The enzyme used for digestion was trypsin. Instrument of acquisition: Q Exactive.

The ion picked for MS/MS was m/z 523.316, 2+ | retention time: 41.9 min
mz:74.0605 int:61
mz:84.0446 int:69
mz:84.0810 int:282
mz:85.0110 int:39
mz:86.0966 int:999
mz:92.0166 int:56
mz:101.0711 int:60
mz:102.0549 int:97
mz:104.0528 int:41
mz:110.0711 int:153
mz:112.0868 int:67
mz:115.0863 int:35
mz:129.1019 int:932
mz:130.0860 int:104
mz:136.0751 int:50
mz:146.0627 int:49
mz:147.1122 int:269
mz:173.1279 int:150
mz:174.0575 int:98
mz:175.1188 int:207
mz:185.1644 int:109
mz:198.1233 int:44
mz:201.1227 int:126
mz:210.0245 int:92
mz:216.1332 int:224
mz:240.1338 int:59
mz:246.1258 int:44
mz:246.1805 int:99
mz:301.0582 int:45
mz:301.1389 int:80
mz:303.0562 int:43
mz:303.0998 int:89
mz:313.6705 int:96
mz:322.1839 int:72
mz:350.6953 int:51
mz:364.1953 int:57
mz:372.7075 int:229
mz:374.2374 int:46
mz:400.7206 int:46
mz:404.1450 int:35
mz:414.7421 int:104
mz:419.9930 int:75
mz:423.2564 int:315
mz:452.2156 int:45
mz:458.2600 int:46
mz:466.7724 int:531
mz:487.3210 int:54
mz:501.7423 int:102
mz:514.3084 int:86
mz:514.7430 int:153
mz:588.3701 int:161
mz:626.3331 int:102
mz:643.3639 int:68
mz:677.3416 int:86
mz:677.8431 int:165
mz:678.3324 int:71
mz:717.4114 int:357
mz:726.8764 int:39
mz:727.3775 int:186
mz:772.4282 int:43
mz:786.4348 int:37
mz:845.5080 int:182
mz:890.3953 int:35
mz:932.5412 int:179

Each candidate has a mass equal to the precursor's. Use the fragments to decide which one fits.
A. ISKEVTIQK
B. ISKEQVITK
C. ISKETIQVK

C fits best. Series b and y, matched ions: 9 for A, 9 for B and 12 for C.

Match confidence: very high, 99%
Fragment ions: T immonium 74.0605, E-H2O immonium 84.0446, K-NH3 immonium 84.0810, L/I immonium 86.0966, Q immonium 101.0711, E immonium 102.0549, y1-H2O 129.1019, y1-NH3 130.0860, y1 147.1122, a2 173.1279, int SK-H2O 198.1233, b2 201.1227, int SK 216.1332, y2 246.1805, y6-NH3^2 350.6953, y3 374.2374, y7-NH3^2 414.7421, y7^2 423.2564, b4 458.2600, y8^2 466.7724, y4 487.3210, precursor-H2O^2 514.3084, y5 588.3701, y6 717.4114, y7 845.5080, y8 932.5412